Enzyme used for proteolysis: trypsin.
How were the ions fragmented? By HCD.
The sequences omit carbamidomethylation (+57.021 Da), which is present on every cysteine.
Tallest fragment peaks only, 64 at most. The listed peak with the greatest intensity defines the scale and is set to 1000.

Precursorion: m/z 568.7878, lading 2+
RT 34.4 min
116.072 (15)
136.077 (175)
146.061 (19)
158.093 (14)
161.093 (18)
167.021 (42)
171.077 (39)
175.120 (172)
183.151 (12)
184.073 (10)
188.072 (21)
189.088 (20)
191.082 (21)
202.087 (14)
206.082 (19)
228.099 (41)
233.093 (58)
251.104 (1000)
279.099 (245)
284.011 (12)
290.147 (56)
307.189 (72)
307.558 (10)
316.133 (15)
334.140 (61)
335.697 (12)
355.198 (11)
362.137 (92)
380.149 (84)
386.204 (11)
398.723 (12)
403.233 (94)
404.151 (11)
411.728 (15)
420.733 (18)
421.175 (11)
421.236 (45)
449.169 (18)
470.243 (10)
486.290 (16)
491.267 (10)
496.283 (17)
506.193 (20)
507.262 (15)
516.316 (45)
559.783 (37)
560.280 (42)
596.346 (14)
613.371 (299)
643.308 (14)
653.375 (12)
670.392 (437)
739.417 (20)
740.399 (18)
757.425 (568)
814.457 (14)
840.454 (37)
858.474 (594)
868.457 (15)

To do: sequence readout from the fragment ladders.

The precursor's neutral mass is 1135.561 Da, given m/z 568.7878 and charge 2+.

Reading from the C-terminal end, the y series starts at water plus a proton (19.018):
y1 175.120: +156.102 = R
y2 290.147: +115.027 = D
y3 403.233: +113.086 = L/I
y4 516.316: +113.083 = L/I
y5 613.371: +97.055 = P
y6 670.392: +57.021 = G
y7 757.425: +87.033 = S
y8 858.474: +101.049 = T
Step from the last y ion to MH+: 278.09 = maybe D + Y, or F + M, or M + M(+15.99); order not shown

The b-ion series, read from the N-terminus, with a start of 1.007 (one proton):
b2 279.099: +278.092 = maybe D + Y, or F + M, or M + M(+15.99); order not shown
b3 380.149: +101.050 = T

These singly charged ions give only part of the sequence: [gap 278.092]TSGPLLDR. Any L could be I.

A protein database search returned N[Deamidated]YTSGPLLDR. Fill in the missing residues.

The gap of 278.092 is N[Deamidated]Y, calculated 278.090.
Calculated mass 1135.551 Da; observed 1135.561 Da.

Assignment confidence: firm, 99%
Fragment annotation: 136.077 [Y immonium], 158.093 [y1-NH3], 161.093 [int TS-CO], 171.077 [int TS-H2O], 175.120 [y1], 189.088 [int TS], 251.104 [a2], 279.099 [b2], 290.147 [y2], 307.189 [y5++], 335.697 [y6++], 355.198 [int SGPL], 362.137 [b3-H2O], 380.149 [b3], 386.204 [y3-NH3], 403.233 [y3], 420.733 [y8-H2O++], 449.169 [b4-H2O], 506.193 [b5-H2O], 516.316 [y4], 559.783 [p-H2O++], 560.280 [p-H2O++ 13C], 596.346 [y5-NH3], 613.371 [y5], 670.392 [y6], 739.417 [y7-H2O], 740.399 [y7-NH3], 757.425 [y7], 858.474 [y8]